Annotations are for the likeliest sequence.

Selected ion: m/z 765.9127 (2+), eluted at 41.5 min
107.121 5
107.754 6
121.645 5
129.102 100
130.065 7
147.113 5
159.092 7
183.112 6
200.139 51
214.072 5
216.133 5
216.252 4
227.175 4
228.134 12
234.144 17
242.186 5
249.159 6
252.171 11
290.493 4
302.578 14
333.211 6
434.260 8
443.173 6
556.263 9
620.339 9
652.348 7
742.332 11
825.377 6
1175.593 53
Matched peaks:
- y(1) +K, 147.113
- y(2) +S, 234.144
- y(3) +V, 333.211
- y(4) +T, 434.260
- y(5) +W, 620.339
- y(10), 1175.593
- y(11)++ +K, 652.348
- b(2) +NL, 228.134
- y(1)-H2O, 129.102
- y(2)-H2O, 216.133
- a(2), 200.139
- int LK, 242.186
- int PDTE, 443.173
- int PDTEI, 556.263
- W immonium, 159.092
Best match: NLKPDTEIWTVSK
Conf.: confident, 99%
Molecular formula: C69H111N17O22; Share of listed intensity explained: 76%; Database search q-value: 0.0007; Taxon: Aspergillus brasiliensis; Precursor neutral mass: 1529.811 Da; Order not shown by the fragments: N1-L2, P4-I8

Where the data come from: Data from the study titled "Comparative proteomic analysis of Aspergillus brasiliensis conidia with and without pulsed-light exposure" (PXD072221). Species: Aspergillus brasiliensis CBS 101740. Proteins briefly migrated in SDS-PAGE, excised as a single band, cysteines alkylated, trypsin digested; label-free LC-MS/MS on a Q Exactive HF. The sample: strain: CBS 101740; material: conidia; treatment: untreated control; dose: 0 J/cm2. Cleavage enzyme: trypsin. MS/MS acquired on Q Exactive HF.